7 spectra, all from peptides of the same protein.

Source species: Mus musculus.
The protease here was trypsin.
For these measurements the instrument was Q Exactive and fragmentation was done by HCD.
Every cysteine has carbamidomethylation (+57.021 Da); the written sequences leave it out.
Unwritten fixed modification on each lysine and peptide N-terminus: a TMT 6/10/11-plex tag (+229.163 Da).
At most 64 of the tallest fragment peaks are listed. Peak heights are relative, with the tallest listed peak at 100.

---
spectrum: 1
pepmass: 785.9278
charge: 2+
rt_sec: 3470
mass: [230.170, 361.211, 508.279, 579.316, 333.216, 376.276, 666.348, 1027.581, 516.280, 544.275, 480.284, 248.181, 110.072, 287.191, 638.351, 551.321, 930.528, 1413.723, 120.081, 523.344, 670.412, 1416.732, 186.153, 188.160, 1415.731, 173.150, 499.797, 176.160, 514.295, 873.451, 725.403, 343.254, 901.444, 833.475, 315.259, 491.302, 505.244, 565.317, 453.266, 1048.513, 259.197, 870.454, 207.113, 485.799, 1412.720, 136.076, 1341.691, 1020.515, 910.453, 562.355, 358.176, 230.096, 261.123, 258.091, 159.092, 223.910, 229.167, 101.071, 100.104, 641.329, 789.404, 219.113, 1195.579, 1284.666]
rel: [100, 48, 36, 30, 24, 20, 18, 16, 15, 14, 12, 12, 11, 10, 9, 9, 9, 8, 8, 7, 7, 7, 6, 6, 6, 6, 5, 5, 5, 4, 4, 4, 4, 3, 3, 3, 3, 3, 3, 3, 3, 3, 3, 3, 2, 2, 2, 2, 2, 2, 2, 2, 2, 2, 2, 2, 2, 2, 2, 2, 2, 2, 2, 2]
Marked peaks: F immonium = 120.081; Y immonium = 136.076; intact tag = 230.170; a1 = 259.197; b1 = 287.191; internal PPY = 358.176; y1 = 376.276; internal PPYF = 505.244; y6++ = 514.295; a3 = 516.280; y2 = 523.344; b3 = 544.275; b4 = 641.329; y3 = 670.412; y4 = 833.475; a6 = 873.451; b6 = 901.444; y5 = 930.528; a7 = 1020.515; y6 = 1027.581; b7 = 1048.513; b8 = 1195.579; y8 = 1284.666
Candidates, best first:
- GPCPPYFFK (high, 99%)

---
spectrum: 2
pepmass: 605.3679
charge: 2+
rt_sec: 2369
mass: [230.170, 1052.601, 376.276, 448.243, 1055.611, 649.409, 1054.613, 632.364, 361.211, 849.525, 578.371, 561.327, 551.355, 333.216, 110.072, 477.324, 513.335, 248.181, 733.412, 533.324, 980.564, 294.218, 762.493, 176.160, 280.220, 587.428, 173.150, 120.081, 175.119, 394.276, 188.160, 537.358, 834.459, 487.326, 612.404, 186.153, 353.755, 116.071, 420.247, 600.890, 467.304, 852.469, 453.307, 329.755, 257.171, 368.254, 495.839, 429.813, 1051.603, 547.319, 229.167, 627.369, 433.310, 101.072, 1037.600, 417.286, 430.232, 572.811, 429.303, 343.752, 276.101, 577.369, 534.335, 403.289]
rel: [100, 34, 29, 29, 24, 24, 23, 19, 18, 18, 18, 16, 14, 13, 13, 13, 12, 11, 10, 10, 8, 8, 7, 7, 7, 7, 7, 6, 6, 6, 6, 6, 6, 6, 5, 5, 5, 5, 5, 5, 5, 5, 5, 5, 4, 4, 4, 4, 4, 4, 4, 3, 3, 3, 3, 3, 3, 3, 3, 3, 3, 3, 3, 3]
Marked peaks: intact tag = 230.170; a1 = 333.216; b1 = 361.211; y1 = 376.276; a2 = 420.247; b2-H2O = 430.232; b2 = 448.243; y2 = 477.324; b3 = 561.327; y3 = 578.371; b4 = 632.364; y4 = 649.409; b5 = 733.412; y5 = 762.493; b6 = 834.459; y6 = 849.525
Candidates, best first:
- MSIATTK (high, 99%)

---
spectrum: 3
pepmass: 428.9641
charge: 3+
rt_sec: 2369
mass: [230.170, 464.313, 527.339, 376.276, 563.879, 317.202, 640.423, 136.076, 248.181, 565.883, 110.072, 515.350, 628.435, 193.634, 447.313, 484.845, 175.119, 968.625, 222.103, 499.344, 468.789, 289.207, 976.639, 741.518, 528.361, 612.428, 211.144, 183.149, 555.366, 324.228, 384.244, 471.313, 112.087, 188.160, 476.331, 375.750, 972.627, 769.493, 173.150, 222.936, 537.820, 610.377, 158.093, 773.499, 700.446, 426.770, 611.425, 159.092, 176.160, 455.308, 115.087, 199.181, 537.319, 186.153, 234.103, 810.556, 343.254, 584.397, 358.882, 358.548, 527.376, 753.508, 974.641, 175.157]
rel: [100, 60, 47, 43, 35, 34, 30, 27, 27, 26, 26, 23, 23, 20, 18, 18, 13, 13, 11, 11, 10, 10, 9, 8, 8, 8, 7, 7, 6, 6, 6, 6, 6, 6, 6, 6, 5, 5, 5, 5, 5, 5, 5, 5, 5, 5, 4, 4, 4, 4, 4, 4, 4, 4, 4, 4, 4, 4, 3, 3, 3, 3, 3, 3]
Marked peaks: R-NH3 immonium = 112.087; intact tag = 230.170; a1 = 289.207; b1 = 317.202; internal PLL = 324.228; y1 = 376.276; b6++ = 455.308; y6-NH3++ = 476.331; y6++ = 484.845; a3 = 499.344; y2-NH3 = 515.350; b3 = 527.339; a4 = 612.428; y3-NH3 = 628.435; b4 = 640.423; y4-NH3 = 741.518; b5 = 753.508
Candidates, best first:
- SPLLIRK (fairly high, 95%)

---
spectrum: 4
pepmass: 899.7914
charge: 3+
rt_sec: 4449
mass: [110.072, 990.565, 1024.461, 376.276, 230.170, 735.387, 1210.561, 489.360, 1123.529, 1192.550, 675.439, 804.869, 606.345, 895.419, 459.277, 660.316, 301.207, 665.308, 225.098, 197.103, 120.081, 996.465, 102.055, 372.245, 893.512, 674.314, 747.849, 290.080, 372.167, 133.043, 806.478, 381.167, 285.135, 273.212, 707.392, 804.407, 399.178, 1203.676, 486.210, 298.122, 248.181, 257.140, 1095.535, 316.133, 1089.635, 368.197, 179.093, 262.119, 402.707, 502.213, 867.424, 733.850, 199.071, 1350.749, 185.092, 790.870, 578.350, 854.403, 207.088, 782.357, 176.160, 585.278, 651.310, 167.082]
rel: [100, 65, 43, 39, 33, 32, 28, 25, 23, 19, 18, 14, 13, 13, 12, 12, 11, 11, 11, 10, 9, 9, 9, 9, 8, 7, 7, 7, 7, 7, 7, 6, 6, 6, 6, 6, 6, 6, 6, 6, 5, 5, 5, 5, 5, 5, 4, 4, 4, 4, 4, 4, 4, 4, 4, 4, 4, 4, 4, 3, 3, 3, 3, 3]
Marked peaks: E immonium = 102.055; H immonium = 110.072; F immonium = 120.081; C(cam) immonium = 133.043; internal PS-H2O = 167.082; internal PS = 185.092; internal SH-CO = 197.103; internal SH-H2O = 207.088; internal SH = 225.098; intact tag = 230.170; internal HF-CO = 257.140; internal FN = 262.119; a1 = 273.212; internal HF = 285.135; internal EC = 290.080; internal PSM-H2O = 298.122; b1 = 301.207; internal PSM = 316.133; internal SHF = 372.167; b2 = 372.245; y1 = 376.276; internal HFN = 399.178; b3 = 459.277; internal SHFN = 486.210; y2 = 489.360; internal PSMW = 502.213; a4 = 578.350; b4 = 606.345; b10-H2O++ = 665.308; b10++ = 674.314; y3 = 675.439; a5 = 707.392; b5 = 735.387; b11++ = 747.849; b12++ = 804.869; y4 = 806.478; b13++ = 854.403; a6 = 867.424; y5 = 893.512; b6 = 895.419; y6 = 990.565; a7 = 996.465; b7 = 1024.461; y7 = 1089.635; a8 = 1095.535; b8 = 1123.529; b9-H2O = 1192.550; y8 = 1203.676; b9 = 1210.561; y9 = 1350.749
Candidates, best first:
- AASFECEVSHFNVPSMWLK (high, 99%)

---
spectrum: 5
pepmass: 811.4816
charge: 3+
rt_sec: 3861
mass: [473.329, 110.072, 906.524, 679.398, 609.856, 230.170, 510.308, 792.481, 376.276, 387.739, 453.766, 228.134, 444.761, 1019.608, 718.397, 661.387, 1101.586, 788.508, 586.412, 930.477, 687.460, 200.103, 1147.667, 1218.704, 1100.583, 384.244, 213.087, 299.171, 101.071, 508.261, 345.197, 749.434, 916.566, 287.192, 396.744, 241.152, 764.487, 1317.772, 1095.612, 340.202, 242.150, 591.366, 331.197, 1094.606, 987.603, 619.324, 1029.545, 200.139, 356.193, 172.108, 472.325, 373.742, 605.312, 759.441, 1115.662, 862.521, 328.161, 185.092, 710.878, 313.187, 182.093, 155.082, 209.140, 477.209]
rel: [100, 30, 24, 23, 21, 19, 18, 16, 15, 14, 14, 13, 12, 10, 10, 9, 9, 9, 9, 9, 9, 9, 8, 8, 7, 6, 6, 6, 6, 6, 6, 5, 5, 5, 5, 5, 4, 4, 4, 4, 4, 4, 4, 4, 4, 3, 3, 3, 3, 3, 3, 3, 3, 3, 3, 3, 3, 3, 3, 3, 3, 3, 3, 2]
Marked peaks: Q immonium = 101.071; internal QA-CO = 172.108; internal QA = 200.103; internal LN-CO = 200.139; internal LN = 228.134; intact tag = 230.170; internal LQ = 242.150; b1 = 287.192; internal QAV = 299.171; internal LQA = 313.187; internal QAQ = 328.161; internal NLQ = 356.193; y1 = 376.276; b2 = 384.244; y2 = 473.329; y3 = 586.412; b5-H2O = 661.387; b5 = 679.398; y4 = 687.460; a6 = 764.487; y5 = 788.508; b6 = 792.481; b7 = 906.524; y6 = 916.566; y7 = 987.603; b8 = 1019.608; y8 = 1115.662; b9 = 1147.667; b10 = 1218.704; b11 = 1317.772
Candidates, best first:
- GPPPTLNLQAVQAQTTLPK (high, 99%)
Probable co-eluting peptide: DYPLPDVAHVTMLSASQK [z=3] - b2 = 508.261; y3 = 591.366; b3 = 605.312; b4 = 718.397; y5 = 749.434; y6 = 862.521; b6 = 930.477; b7 = 1029.545; y8 = 1094.606; b8 = 1100.583

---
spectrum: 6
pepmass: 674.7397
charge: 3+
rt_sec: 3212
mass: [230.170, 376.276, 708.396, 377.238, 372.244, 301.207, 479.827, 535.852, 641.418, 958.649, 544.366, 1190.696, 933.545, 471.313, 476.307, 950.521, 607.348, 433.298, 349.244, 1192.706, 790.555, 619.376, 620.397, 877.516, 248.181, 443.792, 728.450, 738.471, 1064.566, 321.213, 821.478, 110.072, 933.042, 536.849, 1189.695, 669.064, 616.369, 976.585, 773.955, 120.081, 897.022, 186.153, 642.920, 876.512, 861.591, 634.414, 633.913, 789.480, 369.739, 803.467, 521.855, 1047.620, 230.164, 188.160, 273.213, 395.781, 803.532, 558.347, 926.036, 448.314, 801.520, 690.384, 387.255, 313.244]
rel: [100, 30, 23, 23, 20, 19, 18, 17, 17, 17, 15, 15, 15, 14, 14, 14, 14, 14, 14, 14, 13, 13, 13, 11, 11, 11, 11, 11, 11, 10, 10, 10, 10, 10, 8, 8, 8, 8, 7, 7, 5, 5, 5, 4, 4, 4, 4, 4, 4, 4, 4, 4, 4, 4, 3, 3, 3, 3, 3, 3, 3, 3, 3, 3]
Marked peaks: F immonium = 120.081; intact tag = 230.170; a1 = 349.244; y1 = 376.276; b1 = 377.238; y3++ = 395.781; a2 = 448.314; y5-NH3++ = 471.313; b2 = 476.307; y5++ = 479.827; y6++ = 536.849; b3 = 607.348; precursor-NH3+++ = 669.064; b4-H2O = 690.384; b4 = 708.396; y10++ = 773.955; y3 = 790.555; b5-H2O = 803.467; b5 = 821.478; y4 = 861.591; b6 = 950.521; y5 = 958.649; b7 = 1064.566
Candidates, best first:
- FVMTIENPAGKK (high, 99%)

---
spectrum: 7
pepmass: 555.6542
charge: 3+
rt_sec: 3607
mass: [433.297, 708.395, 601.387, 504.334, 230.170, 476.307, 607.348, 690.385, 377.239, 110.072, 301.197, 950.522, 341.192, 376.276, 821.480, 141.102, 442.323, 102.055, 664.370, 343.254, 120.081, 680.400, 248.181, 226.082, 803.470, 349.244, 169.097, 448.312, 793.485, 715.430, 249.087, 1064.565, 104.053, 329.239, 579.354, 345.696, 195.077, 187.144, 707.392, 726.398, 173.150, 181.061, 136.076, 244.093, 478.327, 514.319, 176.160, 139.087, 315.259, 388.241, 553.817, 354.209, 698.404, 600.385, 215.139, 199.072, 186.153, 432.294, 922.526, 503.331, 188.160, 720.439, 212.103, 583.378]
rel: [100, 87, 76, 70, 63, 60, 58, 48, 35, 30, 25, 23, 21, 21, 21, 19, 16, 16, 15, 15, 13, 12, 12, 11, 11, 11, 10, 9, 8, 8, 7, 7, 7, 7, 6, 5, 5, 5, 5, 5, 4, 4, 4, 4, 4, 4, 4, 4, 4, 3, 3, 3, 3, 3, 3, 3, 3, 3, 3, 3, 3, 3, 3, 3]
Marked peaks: E immonium = 102.055; M immonium = 104.053; F immonium = 120.081; internal PA-CO = 141.102; internal PA = 169.097; internal TI-CO = 187.144; internal NP = 212.103; internal TI = 215.139; internal EN-H2O = 226.082; intact tag = 230.170; internal EN = 244.093; y4++ = 301.197; a1 = 349.244; y1 = 376.276; b1 = 377.239; y2 = 433.297; a2 = 448.312; b2 = 476.307; y3 = 504.334; a3 = 579.354; y4-H2O = 583.378; y4 = 601.387; b3 = 607.348; a4 = 680.400; b4-H2O = 690.385; y5-NH3 = 698.404; b4 = 708.395; y5 = 715.430; a5 = 793.485; b5-H2O = 803.470; b5 = 821.480; a6 = 922.526; b6 = 950.522; b7 = 1064.565
Candidates, best first:
- FVMTIENPAGK (high, 99%)

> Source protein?
Titin (Ttn, A2ASS6).